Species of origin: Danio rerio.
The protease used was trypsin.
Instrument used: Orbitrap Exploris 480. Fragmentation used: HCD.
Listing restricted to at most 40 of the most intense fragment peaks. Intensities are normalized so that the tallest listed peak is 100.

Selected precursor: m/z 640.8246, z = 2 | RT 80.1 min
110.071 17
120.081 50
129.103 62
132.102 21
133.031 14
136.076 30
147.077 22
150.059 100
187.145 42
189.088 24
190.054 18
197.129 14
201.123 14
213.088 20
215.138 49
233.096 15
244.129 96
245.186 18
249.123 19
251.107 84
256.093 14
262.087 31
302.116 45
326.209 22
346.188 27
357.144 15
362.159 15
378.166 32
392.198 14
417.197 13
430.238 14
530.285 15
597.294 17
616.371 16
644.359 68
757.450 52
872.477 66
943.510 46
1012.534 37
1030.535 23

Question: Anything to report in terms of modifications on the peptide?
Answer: None.

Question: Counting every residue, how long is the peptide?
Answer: Peptide length = 12 residues.

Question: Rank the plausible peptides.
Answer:
1. KVSDTLLDASTM 99%

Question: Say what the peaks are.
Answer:
- y1, 150.059
- y2-H2O, 233.096
- y2, 251.107
- internal-SDTL, 417.197
- b4, 430.238
- a6, 616.371
- b6, 644.359
- b7, 757.450
- b8, 872.477
- b9, 943.510
- b10-H2O, 1012.534
- b10, 1030.535

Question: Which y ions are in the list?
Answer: y1 and y2.